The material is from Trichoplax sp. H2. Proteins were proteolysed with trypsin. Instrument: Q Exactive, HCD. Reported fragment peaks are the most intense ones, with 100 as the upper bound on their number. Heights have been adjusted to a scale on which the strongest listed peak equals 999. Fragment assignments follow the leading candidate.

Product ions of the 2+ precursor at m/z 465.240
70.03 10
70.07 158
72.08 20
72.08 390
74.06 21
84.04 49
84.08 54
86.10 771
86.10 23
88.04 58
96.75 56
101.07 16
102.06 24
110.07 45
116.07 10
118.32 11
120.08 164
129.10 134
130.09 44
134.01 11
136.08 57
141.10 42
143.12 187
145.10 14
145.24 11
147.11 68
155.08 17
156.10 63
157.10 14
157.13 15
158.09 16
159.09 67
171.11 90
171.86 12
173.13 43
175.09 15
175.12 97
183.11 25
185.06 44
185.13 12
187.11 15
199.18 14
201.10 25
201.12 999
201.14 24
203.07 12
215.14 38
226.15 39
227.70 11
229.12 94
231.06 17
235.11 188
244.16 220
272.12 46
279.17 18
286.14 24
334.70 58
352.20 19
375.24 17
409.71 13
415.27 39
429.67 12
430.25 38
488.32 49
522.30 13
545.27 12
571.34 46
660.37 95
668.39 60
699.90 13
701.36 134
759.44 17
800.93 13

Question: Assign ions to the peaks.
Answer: [(147.11, "y1 +K"), (244.16, "y2 +P"), (430.25, "y3 +W"), (545.27, "y4 +D"), (701.36, "y6 +GV"), (229.12, "b2 +DI"), (286.14, "b3 +G"), (129.10, "y1-H2O"), (130.09, "y1-NH3"), (226.15, "y2-H2O"), (88.04, "a1"), (201.12, "a2"), (143.12, "internal IG-CO"), (157.10, "internal GV"), (171.11, "internal IG"), (272.12, "internal GVD"), (70.07, "Imm-P"), (72.08, "Imm-V"), (84.08, "Imm-K-NH3"), (86.10, "Imm-L/I"), (159.09, "Imm-W")]

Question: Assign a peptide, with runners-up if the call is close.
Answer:
* DIGVDWPK, almost certain, 99%

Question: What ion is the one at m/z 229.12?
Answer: m/z 229.12, ion b2, the first 2 residues (DI), charge 1+.

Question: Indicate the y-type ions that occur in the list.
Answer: y1, y2, y3, y4 and y6.